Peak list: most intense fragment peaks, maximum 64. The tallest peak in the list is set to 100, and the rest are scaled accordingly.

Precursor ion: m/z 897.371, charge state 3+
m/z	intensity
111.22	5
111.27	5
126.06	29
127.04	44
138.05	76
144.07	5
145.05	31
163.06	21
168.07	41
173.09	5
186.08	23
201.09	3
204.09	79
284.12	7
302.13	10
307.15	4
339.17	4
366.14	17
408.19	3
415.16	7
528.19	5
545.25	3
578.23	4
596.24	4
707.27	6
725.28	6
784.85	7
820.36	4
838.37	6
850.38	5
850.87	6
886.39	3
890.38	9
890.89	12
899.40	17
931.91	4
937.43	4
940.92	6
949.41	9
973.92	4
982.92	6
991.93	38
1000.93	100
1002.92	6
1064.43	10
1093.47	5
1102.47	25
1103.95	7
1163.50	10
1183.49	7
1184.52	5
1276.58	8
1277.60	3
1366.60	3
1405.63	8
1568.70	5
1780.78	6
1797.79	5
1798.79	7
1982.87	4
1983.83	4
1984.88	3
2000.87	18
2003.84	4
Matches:
- EATMYEIVDSN(HexNAc2Hex3)HTC(cam)K, probability 0.90
Formula: C108H172N22O53S2 | Precursor neutral mass: 2689.091 Da | Order not shown by the fragments: E1-A2, M4-Y5, D9-N11, C14-K15
Identified fragments: Y1^2 (1000.93), oxonium HexNAc (204.09), oxonium HexNAc fragment (138.05), oxonium HexNAc-2H2O (168.07), Y2^2 (1102.47), oxonium HexNAc-H2O (186.08), Y1 (2000.87), oxonium HexHexNAc (366.14), Y0^2 (899.40), b3 (302.13), Y0 iso1 (1798.79), b4-18 (415.16), Y3^2 (1183.49), b3-18 (284.12), b7 (838.37), b6-18 (707.27), b6 (725.28), oxonium Hex2HexNAc (528.19), a2 (173.09), Y0 (1797.79), y10-18 (1184.52), oxonium HexNAc fragment (144.07), b5-18 (578.23), b5 (596.24), b8 (937.43), b7-18 (820.36), y2 (307.15), y3 (408.19), b2 (201.09), y4 (545.25)

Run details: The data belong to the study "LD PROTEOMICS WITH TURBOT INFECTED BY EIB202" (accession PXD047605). The origin of the sample is Scophthalmus maximus. Recorded for this sample: material: liver lipid droplets; time: 48 hours post-injection; treatment: PBS injection (control). The proteins had been digested by trypsin. The instrument was Q Exactive HF, and the fragmentation method was HCD.